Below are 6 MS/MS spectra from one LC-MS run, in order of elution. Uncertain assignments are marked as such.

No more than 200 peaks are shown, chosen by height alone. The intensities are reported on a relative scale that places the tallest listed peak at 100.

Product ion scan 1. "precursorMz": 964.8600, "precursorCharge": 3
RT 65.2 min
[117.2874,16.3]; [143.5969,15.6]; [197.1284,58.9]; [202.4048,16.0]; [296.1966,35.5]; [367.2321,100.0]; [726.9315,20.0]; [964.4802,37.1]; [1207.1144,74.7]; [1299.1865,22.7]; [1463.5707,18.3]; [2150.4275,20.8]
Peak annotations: 1299.1865 = y24++, 197.1284 = b2, 296.1966 = b3, 367.2321 = b4
Candidate sequences: {"(+26.02)-VAVAIPNRPPDAVLTDTTSLNQAALYR": "40%"}

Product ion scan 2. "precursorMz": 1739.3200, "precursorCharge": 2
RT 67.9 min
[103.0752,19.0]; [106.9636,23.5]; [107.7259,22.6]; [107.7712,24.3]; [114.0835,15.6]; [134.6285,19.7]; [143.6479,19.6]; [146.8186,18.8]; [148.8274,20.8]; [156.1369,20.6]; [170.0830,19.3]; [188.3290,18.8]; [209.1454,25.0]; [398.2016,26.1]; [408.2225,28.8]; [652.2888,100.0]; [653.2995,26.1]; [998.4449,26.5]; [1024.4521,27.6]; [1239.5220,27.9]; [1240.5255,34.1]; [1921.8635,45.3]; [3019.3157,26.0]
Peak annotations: 408.2225 = y3, 652.2888 = y5, 1239.5220 = y10, 1921.8635 = y16, 398.2016 = b5-H2O, 998.4449 = b10-H2O, 1240.5255 = y10 isotope
Candidate sequences: {"SAGTVELDDQIQANLPDEQ(+0.98)VLSEEEIDENFK at M+1": "30%", "SAGTVELDDQIQANLPDEQVLSEEEIDEN(+0.98)FK at M+1": "25%"}

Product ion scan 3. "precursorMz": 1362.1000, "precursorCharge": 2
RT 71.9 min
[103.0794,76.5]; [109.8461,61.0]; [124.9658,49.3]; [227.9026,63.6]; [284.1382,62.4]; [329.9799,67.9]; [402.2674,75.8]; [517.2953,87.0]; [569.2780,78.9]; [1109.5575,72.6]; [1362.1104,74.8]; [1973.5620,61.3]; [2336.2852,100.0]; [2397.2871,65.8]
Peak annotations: 402.2674 = y4, 517.2953 = y5, 1109.5575 = y10, 569.2780 = b5
Candidate sequences: {"VADPWGGSYMM(+15.99)EC(+57.02)LTNDVYDAALK at M+1": "35%", "VADPWGGSYM(+15.99)MEC(+57.02)LTNDVYDAALK at M+1": "25%"}

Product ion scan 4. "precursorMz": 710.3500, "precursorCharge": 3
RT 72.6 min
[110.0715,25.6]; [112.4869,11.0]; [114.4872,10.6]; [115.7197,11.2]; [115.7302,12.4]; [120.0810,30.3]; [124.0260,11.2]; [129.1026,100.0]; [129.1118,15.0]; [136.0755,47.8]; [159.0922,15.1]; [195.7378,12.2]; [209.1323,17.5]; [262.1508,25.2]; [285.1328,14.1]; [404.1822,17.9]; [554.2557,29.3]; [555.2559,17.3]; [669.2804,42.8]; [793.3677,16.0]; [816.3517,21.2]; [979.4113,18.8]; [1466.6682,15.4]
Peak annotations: 262.1508 = y2, 554.2557 = y4, 669.2804 = y5, 816.3517 = y6, 979.4113 = y7, 285.1328 = int HF, 110.0715 = immonium H, 120.0810 = immonium F, 129.1118 = immonium R, 136.0755 = immonium Y, 555.2559 = y4 isotope
Candidate sequences: {"LKHFHPLFEYFDYESR at M+1": "90%"}
Elemental formula: C103H138N24O26 | Source protein: Vacuolar protein sorting-associated protein 35 (VPS35, Q96QK1) | Stretches of unproven order: L1-E9, Y13-E14, S15-R16

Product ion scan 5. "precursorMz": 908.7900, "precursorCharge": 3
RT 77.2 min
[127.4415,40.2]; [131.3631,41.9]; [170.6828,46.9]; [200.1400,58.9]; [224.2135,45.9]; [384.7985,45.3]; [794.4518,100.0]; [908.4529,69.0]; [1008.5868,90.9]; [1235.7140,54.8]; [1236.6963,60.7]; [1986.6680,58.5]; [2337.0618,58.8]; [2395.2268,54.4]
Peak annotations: 794.4518 = y6, 1008.5868 = y8, 1235.7140 = y11, 200.1400 = a2
Candidate sequences: {"NLGVHIC(+57.02)SSMC(+57.02)DIGGIITPFLVYR at M+2": "55%", "N(+0.98)LGVHIC(+57.02)SSMC(+57.02)DIGGIITPFLVYR at M+1": "5%"}

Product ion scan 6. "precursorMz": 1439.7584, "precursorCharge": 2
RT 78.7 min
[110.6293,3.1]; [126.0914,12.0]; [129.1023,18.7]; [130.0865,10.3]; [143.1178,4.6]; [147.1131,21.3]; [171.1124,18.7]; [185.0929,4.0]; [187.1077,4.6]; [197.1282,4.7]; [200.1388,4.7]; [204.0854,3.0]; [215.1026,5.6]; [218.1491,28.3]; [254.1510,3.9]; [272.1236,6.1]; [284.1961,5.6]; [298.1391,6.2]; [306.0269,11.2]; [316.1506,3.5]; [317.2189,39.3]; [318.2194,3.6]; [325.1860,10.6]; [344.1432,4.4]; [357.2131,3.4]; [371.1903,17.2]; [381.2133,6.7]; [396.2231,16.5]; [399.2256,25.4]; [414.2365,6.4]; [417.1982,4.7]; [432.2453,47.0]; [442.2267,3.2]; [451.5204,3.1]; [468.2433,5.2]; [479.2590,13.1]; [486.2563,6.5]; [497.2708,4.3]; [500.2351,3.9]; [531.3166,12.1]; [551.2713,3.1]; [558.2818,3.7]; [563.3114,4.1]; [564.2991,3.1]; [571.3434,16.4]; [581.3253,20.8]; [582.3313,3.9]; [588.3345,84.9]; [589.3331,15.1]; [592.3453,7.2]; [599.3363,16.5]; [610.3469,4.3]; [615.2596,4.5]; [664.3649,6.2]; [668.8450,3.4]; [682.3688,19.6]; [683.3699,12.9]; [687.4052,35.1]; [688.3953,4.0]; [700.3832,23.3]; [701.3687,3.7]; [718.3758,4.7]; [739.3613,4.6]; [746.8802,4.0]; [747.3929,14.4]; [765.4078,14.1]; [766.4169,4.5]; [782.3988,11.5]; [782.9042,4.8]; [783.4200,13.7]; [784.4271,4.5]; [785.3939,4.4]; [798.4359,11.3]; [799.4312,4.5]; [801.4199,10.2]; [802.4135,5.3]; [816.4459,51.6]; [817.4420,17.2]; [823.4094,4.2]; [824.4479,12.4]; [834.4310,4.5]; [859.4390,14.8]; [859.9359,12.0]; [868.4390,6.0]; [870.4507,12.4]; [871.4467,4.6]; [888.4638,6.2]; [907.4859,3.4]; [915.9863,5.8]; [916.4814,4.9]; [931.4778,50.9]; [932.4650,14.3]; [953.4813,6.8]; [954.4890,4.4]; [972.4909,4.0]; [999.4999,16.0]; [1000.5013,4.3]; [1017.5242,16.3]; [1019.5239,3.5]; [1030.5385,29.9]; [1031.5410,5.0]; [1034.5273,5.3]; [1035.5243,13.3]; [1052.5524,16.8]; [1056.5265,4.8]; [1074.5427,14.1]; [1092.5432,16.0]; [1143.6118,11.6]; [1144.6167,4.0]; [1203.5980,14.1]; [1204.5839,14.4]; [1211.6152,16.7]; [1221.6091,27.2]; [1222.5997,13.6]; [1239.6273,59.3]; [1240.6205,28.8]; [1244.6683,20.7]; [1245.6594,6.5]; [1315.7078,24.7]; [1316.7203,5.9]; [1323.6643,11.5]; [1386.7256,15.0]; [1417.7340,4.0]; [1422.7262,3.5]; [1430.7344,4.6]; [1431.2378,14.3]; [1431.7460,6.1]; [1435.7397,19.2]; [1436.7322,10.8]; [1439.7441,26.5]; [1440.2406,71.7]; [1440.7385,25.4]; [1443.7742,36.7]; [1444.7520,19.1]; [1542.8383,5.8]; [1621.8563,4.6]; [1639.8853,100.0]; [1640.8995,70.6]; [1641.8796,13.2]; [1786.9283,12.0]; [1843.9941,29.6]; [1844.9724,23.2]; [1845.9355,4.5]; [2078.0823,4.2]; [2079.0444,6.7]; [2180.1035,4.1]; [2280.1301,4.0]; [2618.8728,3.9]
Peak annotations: 147.1131 = y1, 218.1491 = y2, 317.2189 = y3, 432.2453 = y4, 531.3166 = y5, 588.3345 = y6, 687.4052 = y7, 816.4459 = y8, 931.4778 = y9, 1030.5385 = y10, 1143.6118 = y11, 1244.6683 = y12, 1315.7078 = y13, 1386.7256 = y14, 1443.7742 = y15, 1542.8383 = y16, 1639.8853 = y17, 1786.9283 = y18, 1843.9941 = y19, 2078.0823 = y21, 2280.1301 = y23, 171.1124 = b1, 284.1961 = b2, 399.2256 = b3, 486.2563 = b4, 599.3363 = b5, 700.3832 = b6, 801.4199 = b7, 888.4638 = b8, 1035.5243 = b9, 1092.5432 = b10, 1239.6273 = b11, 1435.7397 = b13, 746.8802 = b14++, 782.3988 = b15++, 868.4390 = b17++, 129.1023 = y1-H2O, 130.0865 = y1-NH3, 200.1388 = y2-H2O, 414.2365 = y4-H2O, 798.4359 = y8-H2O, 1621.8563 = y17-H2O, 381.2133 = b3-H2O, 468.2433 = b4-H2O, 581.3253 = b5-H2O, 682.3688 = b6-H2O, 783.4200 = b7-H2O, 870.4507 = b8-H2O, 1017.5242 = b9-H2O, 1074.5427 = b10-H2O, 1221.6091 = b11-H2O, 1417.7340 = b13-H2O, 859.4390 = b17-H2O++, 915.9863 = b18-H2O++, 143.1178 = a1, 571.3434 = a5, 1430.7344 = parent-H2O++, 1431.2378 = parent-NH3++, 187.1077 = int VD-CO, 197.1282 = int PV, 215.1026 = int VD, 254.1510 = int PVG, 272.1236 = int GVD, 298.1391 = int LDS-H2O, 316.1506 = int LDS, 325.1860 = int PVGA, 344.1432 = int VDE, 357.2131 = int AATL, 371.1903 = int VGVD, 396.2231 = int PVGAA, 417.1982 = int DSLT, 497.2708 = int PVGAAT, 318.2194 = y3 isotope, 582.3313 = b5-H2O isotope, 589.3331 = y6 isotope, 683.3699 = b6-H2O isotope, 782.9042 = b15++ isotope, 784.4271 = b7-H2O isotope, 817.4420 = y8 isotope, 859.9359 = b17-H2O++ isotope, 871.4467 = b8-H2O isotope, 916.4814 = b18-H2O++ isotope, 1031.5410 = y10 isotope, 1144.6167 = y11 isotope, 1240.6205 = b11 isotope, 1316.7203 = y13 isotope, 1431.7460 = parent-NH3++ isotope, 1436.7322 = b13 isotope, 1640.8995 = y17 isotope
Candidate sequences: {"(+42.01)-KLDSLTTSFGFPVGAATLVDEVGVDVAK": "90%"}
Elemental formula: C130H208N30O43 | Source protein: Trifunctional enzyme subunit alpha, mitochondrial (HADHA, P40939) | Stretches of unproven order: none

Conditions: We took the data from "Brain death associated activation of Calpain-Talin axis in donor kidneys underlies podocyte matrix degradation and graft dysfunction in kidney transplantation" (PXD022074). Sampled organism(s): Homo sapiens. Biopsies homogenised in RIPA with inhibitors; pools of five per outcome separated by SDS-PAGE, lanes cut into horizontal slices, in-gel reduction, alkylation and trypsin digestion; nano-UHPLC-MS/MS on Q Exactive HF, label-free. The sample: run type: fraction series; material: kidney cortex biopsy, pooled; fraction: gel slice 09. Proteins were digested with trypsin. For these measurements the instrument was Q Exactive HF.